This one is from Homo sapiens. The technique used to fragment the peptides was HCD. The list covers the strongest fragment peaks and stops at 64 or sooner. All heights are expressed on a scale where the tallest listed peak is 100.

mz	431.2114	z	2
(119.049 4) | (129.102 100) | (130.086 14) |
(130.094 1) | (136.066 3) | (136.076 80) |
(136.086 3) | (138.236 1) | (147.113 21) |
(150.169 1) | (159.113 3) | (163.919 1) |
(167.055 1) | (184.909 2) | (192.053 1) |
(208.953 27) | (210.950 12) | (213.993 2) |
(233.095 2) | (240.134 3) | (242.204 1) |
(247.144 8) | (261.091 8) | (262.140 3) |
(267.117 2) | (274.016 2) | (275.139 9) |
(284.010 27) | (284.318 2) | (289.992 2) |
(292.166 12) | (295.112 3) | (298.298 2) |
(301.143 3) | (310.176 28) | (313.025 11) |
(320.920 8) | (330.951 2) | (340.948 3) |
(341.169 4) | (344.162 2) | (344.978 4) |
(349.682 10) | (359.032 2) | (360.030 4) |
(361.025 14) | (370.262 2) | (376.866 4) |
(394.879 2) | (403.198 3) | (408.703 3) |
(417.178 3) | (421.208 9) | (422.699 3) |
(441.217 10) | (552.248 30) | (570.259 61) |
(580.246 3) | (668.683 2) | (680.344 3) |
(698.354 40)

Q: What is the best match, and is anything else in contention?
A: YKEMYK - confident

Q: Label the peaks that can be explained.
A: y1-H2O = 129.102; immonium Y = 136.076; y4 = 570.259; y5 = 698.354; b4 = 552.248; y2 = 310.176; y1 = 147.113; y1-NH3 = 130.086; b2 = 292.166; y5++ = 349.682; y3 = 441.217; b3 = 421.208; b2-NH3 = 275.139; int. EM = 261.091; y5-NH3++ = 341.169; y5-H2O = 680.344; b3-H2O = 403.198; prec-NH3++ = 422.699; int. MY = 295.112; int. MY-CO = 267.117; int. EM-CO = 233.095

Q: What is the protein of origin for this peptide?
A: Annexin A2 (ANXA2, P07355), residues 147 to 152; it is shared, with other genes numbering 1.

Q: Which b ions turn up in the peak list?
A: b2, b3 and b4.